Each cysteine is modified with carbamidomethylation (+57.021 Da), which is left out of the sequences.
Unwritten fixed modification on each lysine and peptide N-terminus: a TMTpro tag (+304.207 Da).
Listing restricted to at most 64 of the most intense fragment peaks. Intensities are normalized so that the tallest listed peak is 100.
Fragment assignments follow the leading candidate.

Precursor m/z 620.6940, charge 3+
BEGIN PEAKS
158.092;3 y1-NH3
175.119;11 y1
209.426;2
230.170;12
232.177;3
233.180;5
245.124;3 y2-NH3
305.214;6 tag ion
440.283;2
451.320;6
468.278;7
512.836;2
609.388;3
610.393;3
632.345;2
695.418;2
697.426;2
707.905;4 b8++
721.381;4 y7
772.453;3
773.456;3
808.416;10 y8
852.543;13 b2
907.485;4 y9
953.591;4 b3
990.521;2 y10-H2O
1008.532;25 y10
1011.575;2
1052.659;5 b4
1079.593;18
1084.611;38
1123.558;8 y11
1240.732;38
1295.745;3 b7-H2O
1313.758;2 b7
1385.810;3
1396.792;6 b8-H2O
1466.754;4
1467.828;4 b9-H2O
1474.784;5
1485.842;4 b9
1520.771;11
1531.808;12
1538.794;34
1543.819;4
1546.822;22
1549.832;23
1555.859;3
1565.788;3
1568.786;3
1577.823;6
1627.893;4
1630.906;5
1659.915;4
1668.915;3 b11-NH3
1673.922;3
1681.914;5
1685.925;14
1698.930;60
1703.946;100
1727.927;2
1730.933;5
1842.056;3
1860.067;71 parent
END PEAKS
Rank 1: KDTVSSSTALSR [firm]
Formula: C66[13C]14H140N18[15N]4O27; Theoretical neutral mass: 1859.0609 Da; Mass error: -0.4 ppm; Intensity explained: 28%; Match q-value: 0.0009; Source protein: Methyl-CpG-binding protein 2 (MECP2, A0A9F5MRX6); Position in protein: 385-396; Observed mass: 1859.060 Da; Order not shown by the fragments: L10-S11

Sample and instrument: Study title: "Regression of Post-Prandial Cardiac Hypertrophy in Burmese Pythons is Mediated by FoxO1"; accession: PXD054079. Sample species: Python bivittatus. Experimental condition: material: heart ventricle tissue; mixed: pooled feeding timepoints (TMT multiplex). The proteins were cleaved with trypsin. Data acquired on Q Exactive HF-X. The software merged each recognised isotope cluster into one peak at charge 1.